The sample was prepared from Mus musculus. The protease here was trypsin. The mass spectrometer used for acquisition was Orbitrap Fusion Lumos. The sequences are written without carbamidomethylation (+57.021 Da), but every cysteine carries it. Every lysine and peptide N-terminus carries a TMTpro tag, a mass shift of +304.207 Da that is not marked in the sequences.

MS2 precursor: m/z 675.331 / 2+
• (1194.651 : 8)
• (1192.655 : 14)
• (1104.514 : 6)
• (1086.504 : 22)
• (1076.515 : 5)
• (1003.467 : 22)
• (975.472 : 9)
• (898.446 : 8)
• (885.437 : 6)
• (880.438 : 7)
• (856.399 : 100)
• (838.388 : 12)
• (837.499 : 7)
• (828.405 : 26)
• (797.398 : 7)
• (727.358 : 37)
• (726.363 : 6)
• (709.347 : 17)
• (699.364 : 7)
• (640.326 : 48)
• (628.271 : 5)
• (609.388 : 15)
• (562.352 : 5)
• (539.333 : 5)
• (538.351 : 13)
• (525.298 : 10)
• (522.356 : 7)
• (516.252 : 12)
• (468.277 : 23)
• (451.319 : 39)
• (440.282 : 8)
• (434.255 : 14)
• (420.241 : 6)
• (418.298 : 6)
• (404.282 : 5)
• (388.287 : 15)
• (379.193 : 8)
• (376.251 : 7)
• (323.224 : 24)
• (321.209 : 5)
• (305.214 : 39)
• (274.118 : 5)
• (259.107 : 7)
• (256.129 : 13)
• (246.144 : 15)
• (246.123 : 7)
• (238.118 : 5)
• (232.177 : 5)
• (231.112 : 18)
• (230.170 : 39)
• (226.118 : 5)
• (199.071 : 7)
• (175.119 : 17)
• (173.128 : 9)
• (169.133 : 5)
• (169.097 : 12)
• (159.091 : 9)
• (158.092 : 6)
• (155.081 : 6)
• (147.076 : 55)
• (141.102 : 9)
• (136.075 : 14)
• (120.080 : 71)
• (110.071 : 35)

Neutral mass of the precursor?
1348.647 Da, i.e. (m/z − 1.00728) × 2.

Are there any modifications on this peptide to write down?
None.

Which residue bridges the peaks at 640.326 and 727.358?
The distance between the peaks is 87.032, which fits the residue mass of serine (S), 87.032.

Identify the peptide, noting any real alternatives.
YGDSEFTVQ (secure)

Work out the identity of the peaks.
120.080 = imm. F, 136.075 = imm. Y, 147.076 = y1, 246.144 = y2, 305.214 = whole tag, 440.282 = a1, 468.277 = b1, 525.298 = b2, 640.326 = b3, 699.364 = a4, 709.347 = b4-H2O, 727.358 = b4, 828.405 = a5, 838.388 = b5-H2O, 856.399 = b5, 975.472 = a6, 1003.467 = b6, 1076.515 = a7, 1086.504 = b7-H2O, 1104.514 = b7

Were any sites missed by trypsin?
None.

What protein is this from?
Heterogeneous nuclear ribonucleoprotein F (Hnrnpf, Q9Z2X1), residues 276 to 284.

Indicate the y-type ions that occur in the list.
y1 and y2.

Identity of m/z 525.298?
You are looking at b2 at m/z 525.298, which corresponds to the first 2 residues (YG), charge 1+.